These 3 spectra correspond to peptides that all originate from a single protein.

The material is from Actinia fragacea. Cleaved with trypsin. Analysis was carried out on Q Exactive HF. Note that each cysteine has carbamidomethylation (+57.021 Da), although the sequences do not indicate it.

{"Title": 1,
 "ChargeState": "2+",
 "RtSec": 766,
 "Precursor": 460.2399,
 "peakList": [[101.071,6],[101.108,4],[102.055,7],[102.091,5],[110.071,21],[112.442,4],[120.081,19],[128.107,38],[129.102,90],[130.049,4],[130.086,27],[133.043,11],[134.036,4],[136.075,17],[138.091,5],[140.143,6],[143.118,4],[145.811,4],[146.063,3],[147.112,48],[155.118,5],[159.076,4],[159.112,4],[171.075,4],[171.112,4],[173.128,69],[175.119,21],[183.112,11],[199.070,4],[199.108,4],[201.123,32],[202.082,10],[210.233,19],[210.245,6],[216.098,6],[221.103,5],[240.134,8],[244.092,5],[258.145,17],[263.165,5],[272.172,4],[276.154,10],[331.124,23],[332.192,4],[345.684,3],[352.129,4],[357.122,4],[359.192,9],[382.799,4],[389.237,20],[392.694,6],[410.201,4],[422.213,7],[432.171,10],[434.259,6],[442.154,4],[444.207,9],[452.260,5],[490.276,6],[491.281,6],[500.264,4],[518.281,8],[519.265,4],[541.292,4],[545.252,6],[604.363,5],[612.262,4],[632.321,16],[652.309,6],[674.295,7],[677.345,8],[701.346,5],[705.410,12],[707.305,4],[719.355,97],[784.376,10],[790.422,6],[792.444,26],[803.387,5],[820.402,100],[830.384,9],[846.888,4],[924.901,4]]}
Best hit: VTSNELEK
Match probability: 0.99
What each peak is:
- 101.108: imm(K)
- 102.055: imm(E)
- 129.102: y1-H2O
- 130.086: y1-NH3
- 147.112: y1
- 173.128: a2
- 183.112: b2-H2O
- 201.123: b2
- 202.082: internal SN
- 216.098: internal NE-CO
- 244.092: internal NE
- 258.145: y2-H2O
- 276.154: y2
- 331.124: internal SNE
- 389.237: y3
- 432.171: internal TSNE
- 444.207: internal SNEL
- 518.281: y4
- 632.321: y5
- 701.346: y6-H2O
- 719.355: y6
- 820.402: y7

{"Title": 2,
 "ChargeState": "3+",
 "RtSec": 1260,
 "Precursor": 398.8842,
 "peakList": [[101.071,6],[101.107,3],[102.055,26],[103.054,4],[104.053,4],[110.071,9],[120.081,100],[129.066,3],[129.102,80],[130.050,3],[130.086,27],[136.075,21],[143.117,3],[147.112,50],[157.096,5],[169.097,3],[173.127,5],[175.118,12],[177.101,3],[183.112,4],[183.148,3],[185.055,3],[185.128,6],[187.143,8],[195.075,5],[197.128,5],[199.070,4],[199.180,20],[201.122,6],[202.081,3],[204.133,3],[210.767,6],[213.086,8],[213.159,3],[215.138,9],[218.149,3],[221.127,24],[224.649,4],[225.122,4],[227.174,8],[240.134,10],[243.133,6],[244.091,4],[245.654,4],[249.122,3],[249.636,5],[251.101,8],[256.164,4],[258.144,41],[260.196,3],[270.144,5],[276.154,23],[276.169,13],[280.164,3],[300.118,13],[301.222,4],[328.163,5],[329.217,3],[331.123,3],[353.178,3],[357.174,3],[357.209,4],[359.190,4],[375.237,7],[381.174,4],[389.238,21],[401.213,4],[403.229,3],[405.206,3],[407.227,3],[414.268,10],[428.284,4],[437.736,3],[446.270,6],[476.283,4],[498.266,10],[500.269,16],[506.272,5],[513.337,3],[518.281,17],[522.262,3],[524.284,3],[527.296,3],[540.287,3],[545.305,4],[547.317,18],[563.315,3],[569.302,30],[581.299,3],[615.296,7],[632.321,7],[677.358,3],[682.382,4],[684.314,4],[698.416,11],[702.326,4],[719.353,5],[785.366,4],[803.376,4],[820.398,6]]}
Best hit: FKVTSNELEK
Match probability: 0.99
What each peak is:
- 101.107: imm(K)
- 102.055: imm(E)
- 120.081: imm(F)
- 129.102: y1-H2O
- 130.086: y1-NH3
- 147.112: y1
- 258.144: y2-H2O
- 276.154: y2
- 276.169: b2
- 329.217: internal KVT
- 331.123: internal SNE
- 357.174: internal NEL
- 375.237: b3
- 389.238: y3
- 476.283: b4
- 500.269: y4-H2O
- 518.281: y4
- 524.284: y9^2+
- 545.305: b5-H2O
- 563.315: b5
- 615.296: y5-NH3
- 632.321: y5
- 677.358: b6
- 702.326: y6-NH3
- 719.353: y6
- 803.376: y7-NH3
- 820.398: y7

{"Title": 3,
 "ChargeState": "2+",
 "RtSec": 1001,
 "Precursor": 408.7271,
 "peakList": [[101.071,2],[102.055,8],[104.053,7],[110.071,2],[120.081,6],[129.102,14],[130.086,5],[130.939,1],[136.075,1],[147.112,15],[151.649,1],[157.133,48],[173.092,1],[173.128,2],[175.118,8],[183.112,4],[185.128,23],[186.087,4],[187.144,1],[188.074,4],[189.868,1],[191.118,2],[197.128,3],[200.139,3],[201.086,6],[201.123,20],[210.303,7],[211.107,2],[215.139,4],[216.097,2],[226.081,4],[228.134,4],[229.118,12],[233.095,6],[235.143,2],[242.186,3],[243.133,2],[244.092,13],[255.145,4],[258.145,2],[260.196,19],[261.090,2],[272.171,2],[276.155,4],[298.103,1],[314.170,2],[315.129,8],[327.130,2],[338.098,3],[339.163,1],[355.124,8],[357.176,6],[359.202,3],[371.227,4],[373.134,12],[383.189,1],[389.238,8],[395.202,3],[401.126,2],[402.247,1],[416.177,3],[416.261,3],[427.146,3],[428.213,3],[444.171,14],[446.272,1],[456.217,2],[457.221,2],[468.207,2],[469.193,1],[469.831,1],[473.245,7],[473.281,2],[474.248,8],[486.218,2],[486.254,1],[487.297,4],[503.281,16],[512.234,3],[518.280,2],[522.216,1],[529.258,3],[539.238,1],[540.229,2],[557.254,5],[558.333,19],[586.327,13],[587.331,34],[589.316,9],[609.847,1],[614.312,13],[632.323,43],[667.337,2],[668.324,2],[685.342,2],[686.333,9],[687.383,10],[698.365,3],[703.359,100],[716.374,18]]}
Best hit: LAENELK
Match probability: 0.99
What each peak is:
- 102.055: imm(E)
- 129.102: y1-H2O
- 130.086: y1-NH3
- 147.112: y1
- 157.133: a2
- 173.092: internal AE-CO
- 185.128: b2
- 201.086: internal AE
- 215.139: internal EL-CO
- 216.097: internal EN-CO
- 226.081: internal EN-H2O
- 242.186: y2-H2O
- 243.133: internal EL
- 244.092: internal EN
- 260.196: y2
- 314.170: b3
- 315.129: internal AEN
- 339.163: internal NEL-H2O
- 355.124: internal ENE-H2O
- 357.176: internal NEL
- 371.227: y3-H2O
- 373.134: internal ENE
- 389.238: y3
- 428.213: b4
- 444.171: internal AENE
- 486.218: internal ENEL
- 486.254: y4-NH3
- 503.281: y4
- 529.258: a5
- 540.229: b5-NH3
- 557.254: b5
- 614.312: y5-H2O
- 632.323: y5
- 686.333: y6-NH3
- 703.359: y6

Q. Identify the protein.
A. Tropomyosin-1-like (LOC116306804, A0A6P8J419, Actinia tenebrosa).

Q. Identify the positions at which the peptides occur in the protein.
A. LAENELK (126-132), FKVTSNELEK (133-142), VTSNELEK (135-142).

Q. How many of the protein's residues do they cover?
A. The protein has 252 residues and they cover 17 of them (7%).